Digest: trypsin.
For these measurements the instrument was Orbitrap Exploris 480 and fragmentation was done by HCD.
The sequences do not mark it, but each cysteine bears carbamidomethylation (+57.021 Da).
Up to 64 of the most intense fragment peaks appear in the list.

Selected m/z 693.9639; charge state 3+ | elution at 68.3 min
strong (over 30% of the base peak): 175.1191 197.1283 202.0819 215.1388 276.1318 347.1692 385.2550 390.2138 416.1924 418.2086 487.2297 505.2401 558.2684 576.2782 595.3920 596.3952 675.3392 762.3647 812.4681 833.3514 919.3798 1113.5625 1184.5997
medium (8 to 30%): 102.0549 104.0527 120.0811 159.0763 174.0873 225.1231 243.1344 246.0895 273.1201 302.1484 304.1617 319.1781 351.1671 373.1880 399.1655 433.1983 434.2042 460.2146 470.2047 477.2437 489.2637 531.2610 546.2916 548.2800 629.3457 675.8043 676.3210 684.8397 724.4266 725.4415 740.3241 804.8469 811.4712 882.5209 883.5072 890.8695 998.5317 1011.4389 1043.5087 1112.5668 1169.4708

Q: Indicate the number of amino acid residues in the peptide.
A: The peptide is 18 residues long.

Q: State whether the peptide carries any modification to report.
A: No reportable modification.

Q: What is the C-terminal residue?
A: Arginine, symbol R.

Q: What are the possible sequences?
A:
* ELGDGEEGRDEMSELEER [0.99]

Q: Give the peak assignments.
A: 175.1191 [y1]; 304.1617 [y2]; 546.2916 [y4]; 762.3647 [y6]; 675.8043 [y11++]; 740.3241 [y12++]; 804.8469 [y13++]; 833.3514 [y14++]; 890.8695 [y15++]; 919.3798 [y16++]; 243.1344 [b2]; 225.1231 [b2-H2O]; 1169.4708 [b11-H2O]; 102.0549 [a1]; 215.1388 [a2]; 104.0527 [immonium M]
Probably mixed in: NSADDASEPIPLR/2 at m/z 692.84, with 202.0819 [b2]; 273.1201 [b3]; 385.2550 [y3]; 595.3920 [y5]; 811.4712 [y7]; 1112.5668 [y10]